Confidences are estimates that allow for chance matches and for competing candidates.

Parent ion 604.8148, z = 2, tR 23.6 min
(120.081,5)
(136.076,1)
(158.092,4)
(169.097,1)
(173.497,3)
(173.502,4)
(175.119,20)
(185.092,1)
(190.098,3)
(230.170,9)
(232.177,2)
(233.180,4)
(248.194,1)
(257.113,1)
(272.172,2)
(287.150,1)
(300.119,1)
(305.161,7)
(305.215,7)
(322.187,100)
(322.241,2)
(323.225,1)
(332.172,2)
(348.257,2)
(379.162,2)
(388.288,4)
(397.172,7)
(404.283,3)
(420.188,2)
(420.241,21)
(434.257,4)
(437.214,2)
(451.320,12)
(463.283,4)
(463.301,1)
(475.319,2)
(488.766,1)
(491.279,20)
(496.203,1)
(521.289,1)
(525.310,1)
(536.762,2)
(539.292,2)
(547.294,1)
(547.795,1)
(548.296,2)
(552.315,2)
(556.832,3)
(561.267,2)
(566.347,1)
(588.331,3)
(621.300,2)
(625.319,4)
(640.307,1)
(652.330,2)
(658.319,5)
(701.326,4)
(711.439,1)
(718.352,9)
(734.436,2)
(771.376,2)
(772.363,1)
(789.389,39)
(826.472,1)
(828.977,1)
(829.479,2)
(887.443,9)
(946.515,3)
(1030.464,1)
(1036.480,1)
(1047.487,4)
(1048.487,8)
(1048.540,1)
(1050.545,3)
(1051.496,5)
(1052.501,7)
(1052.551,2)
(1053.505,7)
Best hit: [+304.2071]-DAPPSDFR (98%)
Modified residues: a TMTpro tag on the N-terminus | Precursor mass error: -0.6 ppm | Explained intensity: 65% | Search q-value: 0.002 | Order not fixed by the main ion series: P4-S5
Peaks accounted for:
  120.081 immonium F
  158.092 y1-NH3
  169.097 int(AP)
  175.119 y1
  185.092 int(PS)
  300.119 int(PSD)
  305.161 y2-NH3
  305.215 tag ion
  322.187 y2
  397.172 int(PPSD)
  420.188 y3-NH3
  420.241 b1
  437.214 y3
  463.283 a2
  491.279 b2
  588.331 b3
  621.300 y5
  701.326 y6-NH3
  718.352 y6
  771.376 y7-H2O
  772.363 y7-NH3
  789.389 y7
  887.443 b6

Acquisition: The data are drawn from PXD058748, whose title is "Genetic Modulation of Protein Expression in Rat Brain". Material from Rattus norvegicus was analysed. Experimental condition: material: whole brain. Peptides were produced with trypsin as the protease. Acquired on Orbitrap Fusion with HCD.